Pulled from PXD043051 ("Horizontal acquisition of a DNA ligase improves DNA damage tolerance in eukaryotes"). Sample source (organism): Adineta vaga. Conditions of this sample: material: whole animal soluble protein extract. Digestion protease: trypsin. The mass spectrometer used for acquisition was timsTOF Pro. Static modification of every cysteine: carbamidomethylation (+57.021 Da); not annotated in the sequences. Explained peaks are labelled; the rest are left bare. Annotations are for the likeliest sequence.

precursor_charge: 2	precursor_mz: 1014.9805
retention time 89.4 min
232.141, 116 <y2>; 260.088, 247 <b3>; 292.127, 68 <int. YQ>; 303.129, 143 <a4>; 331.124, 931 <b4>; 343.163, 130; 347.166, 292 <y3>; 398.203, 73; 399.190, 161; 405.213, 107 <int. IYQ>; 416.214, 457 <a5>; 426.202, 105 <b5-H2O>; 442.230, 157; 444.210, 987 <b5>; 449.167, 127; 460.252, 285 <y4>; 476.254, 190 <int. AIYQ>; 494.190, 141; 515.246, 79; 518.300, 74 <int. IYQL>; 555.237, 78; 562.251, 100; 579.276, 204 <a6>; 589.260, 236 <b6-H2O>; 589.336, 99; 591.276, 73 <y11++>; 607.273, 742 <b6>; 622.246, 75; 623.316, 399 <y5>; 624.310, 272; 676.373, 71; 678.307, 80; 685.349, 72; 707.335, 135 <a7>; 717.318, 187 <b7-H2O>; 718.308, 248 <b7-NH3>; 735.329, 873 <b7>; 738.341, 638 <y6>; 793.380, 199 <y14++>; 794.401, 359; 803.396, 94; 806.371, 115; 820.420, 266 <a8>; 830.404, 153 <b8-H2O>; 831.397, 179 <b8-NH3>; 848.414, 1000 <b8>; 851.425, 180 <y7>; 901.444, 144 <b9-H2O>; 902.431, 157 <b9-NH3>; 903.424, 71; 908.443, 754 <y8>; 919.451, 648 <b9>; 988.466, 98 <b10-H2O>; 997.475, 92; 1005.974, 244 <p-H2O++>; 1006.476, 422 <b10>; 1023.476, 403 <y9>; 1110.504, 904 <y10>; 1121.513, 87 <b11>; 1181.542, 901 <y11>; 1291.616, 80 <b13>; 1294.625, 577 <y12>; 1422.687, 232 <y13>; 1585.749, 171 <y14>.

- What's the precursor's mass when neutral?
  Take the m/z, subtract 1.00728, multiply what remains by 2, and you get 2027.946 Da.

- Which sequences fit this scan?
  SGDAIYQLASDGIDYLDGR (confidence 99%)

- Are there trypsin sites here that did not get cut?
  The peptide contains none.

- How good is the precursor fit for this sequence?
  The error is +1.4 ppm, given a calculated m/z of 1014.9791.

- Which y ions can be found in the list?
  y2, y3, y4, y5, y6, y7, y8, y9, y10, y11, y12, y13 and y14.

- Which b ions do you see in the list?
  b3, b4, b5, b6, b7, b8, b9, b10, b11 and b13.